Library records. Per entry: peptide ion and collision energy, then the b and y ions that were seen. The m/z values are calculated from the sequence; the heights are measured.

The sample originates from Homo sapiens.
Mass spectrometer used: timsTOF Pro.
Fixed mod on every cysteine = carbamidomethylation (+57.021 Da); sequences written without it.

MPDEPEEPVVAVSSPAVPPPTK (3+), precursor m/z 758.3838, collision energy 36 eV
345.213; 580 (y3)
403.742; 731 (y8++)
442.266; 524 (y4)
473.170; 285 (b4)
539.319; 876 (y5)
540.308; 206 (y11++)
638.387; 279 (y6)
699.265; 391 (b6)
709.424; 273 (y7)
806.477; 999 (y8)
828.308; 335 (b7)
893.509; 50 (y9)
965.512; 536 (y19++)
980.541; 469 (y10)
1024.429; 396 (b9)
1079.609; 307 (y11)
1123.498; 335 (b10)
1150.647; 285 (y12)
1194.535; 134 (b11)

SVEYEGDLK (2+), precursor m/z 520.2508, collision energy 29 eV
260.197; 298 (y2)
316.150; 304 (b3)
375.224; 310 (y3)
432.245; 489 (y4)
479.214; 245 (b4)
561.288; 334 (y5)
608.256; 352 (b5)
665.278; 385 (b6)
724.351; 999 (y6)
780.305; 158 (b7)
853.394; 937 (y7)
952.462; 248 (y8)

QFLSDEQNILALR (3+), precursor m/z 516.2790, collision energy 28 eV
288.203; 301 (y2)
359.240; 503 (y3)
389.218; 305 (b3)
472.324; 999 (y4)
476.250; 355 (b4)
585.408; 425 (y5)
591.277; 314 (b5)
699.451; 305 (y6)
720.320; 161 (b6)
848.378; 219 (b7)
956.552; 140 (y8)

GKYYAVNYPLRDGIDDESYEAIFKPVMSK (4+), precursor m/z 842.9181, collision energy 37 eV
349.187; 999 (b3)
365.185; 462 (y3)
464.254; 149 (y4)
475.281; 392 (y8++)
512.250; 560 (b4)
561.307; 560 (y5)
583.287; 478 (b5)
585.303; 106 (b10++)
656.852; 321 (y11++)
682.356; 396 (b6)
689.401; 313 (y6)
749.378; 435 (b13++)
764.889; 360 (y13++)
796.399; 129 (b7)
836.470; 278 (y7)
949.554; 129 (y8)
959.462; 262 (b8)
985.468; 39 (b17++)
1020.591; 231 (y9)
1022.483; 235 (y18++)
1028.984; 415 (b18++)
1056.515; 239 (b9)
1175.037; 270 (b20++)
1205.602; 392 (y21++)
1312.697; 247 (y11)
1340.632; 35 (b23++)
1429.208; 176 (y25++)

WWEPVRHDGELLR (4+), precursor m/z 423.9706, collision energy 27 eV
288.203; 294 (y2)
401.287; 742 (y3)
420.222; 999 (y7++)
530.330; 313 (y4)
547.807; 593 (y9++)
587.351; 714 (y5)
596.333; 583 (y10++)
660.855; 541 (y11++)
702.378; 42 (y6)
839.437; 299 (y7)

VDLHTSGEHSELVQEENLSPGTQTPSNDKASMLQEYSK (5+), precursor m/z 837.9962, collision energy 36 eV
397.208; 468 (y3)
566.293; 539 (b5)
596.765; 206 (b11++)
653.307; 824 (b12++)
654.309; 428 (y5)
702.841; 769 (b13++)
710.347; 389 (b7)
766.871; 682 (b14++)
767.393; 436 (y6)
799.380; 856 (y14++)
831.392; 729 (b15++)
839.389; 999 (b8)
895.913; 729 (b16++)
913.933; 642 (y16++)
952.935; 714 (b17++)
976.448; 690 (b9)
985.466; 293 (y8)
992.968; 856 (y18++)
1009.477; 611 (b18++)
1041.494; 579 (y19++)
1052.993; 626 (b19++)
1056.503; 190 (y9)
1085.010; 71 (y20++)
1198.574; 71 (y22++)
1244.583; 658 (b23++)

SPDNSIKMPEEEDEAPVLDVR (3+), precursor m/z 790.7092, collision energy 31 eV
274.187; 869 (y2)
389.214; 90 (y3)
437.210; 629 (b8++)
502.298; 559 (y4)
679.301; 819 (b12++)
698.420; 430 (y6)
736.814; 859 (b13++)
742.373; 310 (b7)
769.457; 979 (y7)
801.335; 619 (b14++)
814.877; 579 (y14++)
836.854; 999 (b15++)
878.925; 779 (y15++)
898.499; 440 (y8)
1036.004; 999 (y18++)
1098.504; 140 (b20++)

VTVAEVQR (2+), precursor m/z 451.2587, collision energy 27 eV
402.246; 380 (y3)
531.289; 999 (y4)
602.326; 577 (y5)
701.394; 676 (y6)
802.442; 591 (y7)

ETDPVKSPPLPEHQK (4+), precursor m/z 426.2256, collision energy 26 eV
346.124; 489 (b3)
412.230; 408 (y3)
473.261; 539 (y8++)
476.243; 999 (b9++)
541.273; 663 (y4)
638.326; 831 (y5)
736.399; 656 (y13++)
751.410; 423 (y6)
757.373; 387 (b7)
848.462; 598 (y7)
854.425; 671 (b8)

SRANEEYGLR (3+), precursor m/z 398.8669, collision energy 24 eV
288.203; 693 (y2)
315.178; 590 (b3)
345.224; 999 (y3)
429.220; 562 (b4)
508.288; 630 (y4)
558.263; 760 (b5)
637.330; 471 (y5)
687.306; 431 (b6)

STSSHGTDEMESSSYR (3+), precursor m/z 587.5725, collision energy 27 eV
425.214; 479 (y3)
512.246; 999 (y4)
557.231; 614 (b6)
581.719; 533 (b11++)
599.278; 992 (y5)
728.321; 439 (y6)
773.306; 513 (b8)
837.339; 452 (y15++)
859.361; 398 (y7)
902.349; 466 (b9)

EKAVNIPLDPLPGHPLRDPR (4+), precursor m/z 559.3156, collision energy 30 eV
272.154; 500 (y4++)
272.172; 999 (y2)
329.182; 467 (b3)
387.199; 456 (y3)
428.250; 318 (b4)
522.789; 593 (y9++)
542.293; 258 (b5)
543.300; 154 (y4)
627.857; 55 (y11++)
655.377; 692 (b6)
656.384; 269 (y5)
672.880; 351 (b13++)
741.912; 571 (y13++)
752.430; 489 (b7)
753.437; 346 (y6)
790.439; 500 (y14++)
980.541; 110 (b9)

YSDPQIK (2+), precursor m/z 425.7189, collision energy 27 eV
260.197; 646 (y2)
366.130; 534 (b3)
388.255; 706 (y3)
485.308; 999 (y4)
600.335; 422 (y5)
687.367; 508 (y6)

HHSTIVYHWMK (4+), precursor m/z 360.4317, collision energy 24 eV
275.125; 620 (b2)
278.153; 659 (y2)
362.157; 438 (b3)
464.233; 542 (y3)
539.281; 999 (y8++)
576.289; 575 (b5)
601.292; 705 (y4)
675.357; 300 (b6)
764.355; 359 (y5)
863.423; 346 (y6)
975.480; 59 (b8)